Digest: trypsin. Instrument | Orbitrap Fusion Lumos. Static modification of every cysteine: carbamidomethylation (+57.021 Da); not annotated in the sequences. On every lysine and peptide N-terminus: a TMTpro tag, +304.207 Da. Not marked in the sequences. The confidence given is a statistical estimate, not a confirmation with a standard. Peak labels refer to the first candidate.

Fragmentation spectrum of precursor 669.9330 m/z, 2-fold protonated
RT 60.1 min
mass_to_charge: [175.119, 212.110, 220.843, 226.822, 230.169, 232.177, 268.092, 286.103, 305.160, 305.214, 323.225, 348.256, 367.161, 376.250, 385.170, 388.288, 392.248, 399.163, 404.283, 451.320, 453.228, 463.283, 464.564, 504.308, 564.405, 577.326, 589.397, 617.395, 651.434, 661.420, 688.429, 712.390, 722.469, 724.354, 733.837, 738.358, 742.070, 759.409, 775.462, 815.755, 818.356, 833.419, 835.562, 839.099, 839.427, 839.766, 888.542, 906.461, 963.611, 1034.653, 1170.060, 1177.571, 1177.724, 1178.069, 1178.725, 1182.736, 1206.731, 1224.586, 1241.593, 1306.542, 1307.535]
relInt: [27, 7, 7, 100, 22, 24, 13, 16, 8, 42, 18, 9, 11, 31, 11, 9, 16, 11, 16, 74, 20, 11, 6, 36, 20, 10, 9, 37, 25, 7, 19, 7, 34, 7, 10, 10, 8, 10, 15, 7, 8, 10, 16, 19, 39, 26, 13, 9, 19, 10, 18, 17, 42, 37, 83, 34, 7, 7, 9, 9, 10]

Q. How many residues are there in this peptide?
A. Residue count: 7.

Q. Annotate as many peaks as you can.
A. {"451.320": "y1 +K", "564.405": "y2 +L", "651.434": "y3 +S", "722.469": "y4 +A", "835.562": "y5 +L", "963.611": "y6 +Q", "376.250": "b1 +A", "504.308": "b2 +Q", "617.395": "b3 +L", "688.429": "b4 +A", "775.462": "b5 +S", "888.542": "b6 +L", "348.256": "a1", "589.397": "a3", "661.420": "prec-NH3^2", "305.214": "tag ion"}

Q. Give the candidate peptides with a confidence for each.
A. AQLASLK
How sure: 99%

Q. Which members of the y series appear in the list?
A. y1, y2, y3, y4, y5 and y6.

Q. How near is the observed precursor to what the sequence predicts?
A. Referenced to the computed m/z of 669.9337, the error is -1.0 ppm.

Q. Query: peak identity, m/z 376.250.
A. m/z 376.250 represents b1, namely the first residue (A), charge 1+.